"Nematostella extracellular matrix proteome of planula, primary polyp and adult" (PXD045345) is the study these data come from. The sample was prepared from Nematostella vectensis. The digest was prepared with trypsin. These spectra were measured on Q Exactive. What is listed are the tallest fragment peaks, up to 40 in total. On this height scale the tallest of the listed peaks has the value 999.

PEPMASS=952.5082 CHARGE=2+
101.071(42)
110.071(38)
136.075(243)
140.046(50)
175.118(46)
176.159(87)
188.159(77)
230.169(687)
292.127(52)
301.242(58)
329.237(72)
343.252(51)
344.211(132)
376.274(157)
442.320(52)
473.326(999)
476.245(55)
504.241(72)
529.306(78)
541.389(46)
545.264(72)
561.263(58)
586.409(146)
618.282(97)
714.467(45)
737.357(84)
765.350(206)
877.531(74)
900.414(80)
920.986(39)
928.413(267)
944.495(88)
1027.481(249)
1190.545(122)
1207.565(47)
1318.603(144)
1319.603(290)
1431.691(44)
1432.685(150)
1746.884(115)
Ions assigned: [(101.07, "Q immonium"), (136.08, "Y immonium"), (230.17, "tag ion"), (292.13, "YQ internal"), (344.21, "b1"), (376.27, "y1"), (473.33, "y2"), (476.25, "a2"), (504.24, "b2"), (561.26, "b3"), (586.41, "y3"), (618.28, "b4"), (714.47, "y4"), (737.36, "a5"), (765.35, "b5"), (877.53, "y5"), (900.41, "a6"), (928.41, "b6"), (1027.48, "b7"), (1190.55, "b8"), (1318.60, "b9"), (1431.69, "b10")]
Peptide matches:
* (tmt)-NC(cam)GGFYVYQLPK(tmt), probability 0.99
Elemental formula: C83[13C]8H136N18[15N]2O22S
Calculated mass: 1903.0068 Da
Precursor mass error: -2.6 ppm
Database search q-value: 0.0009
Observed mass: 1903.002 Da
Order not fixed by the main ion series: none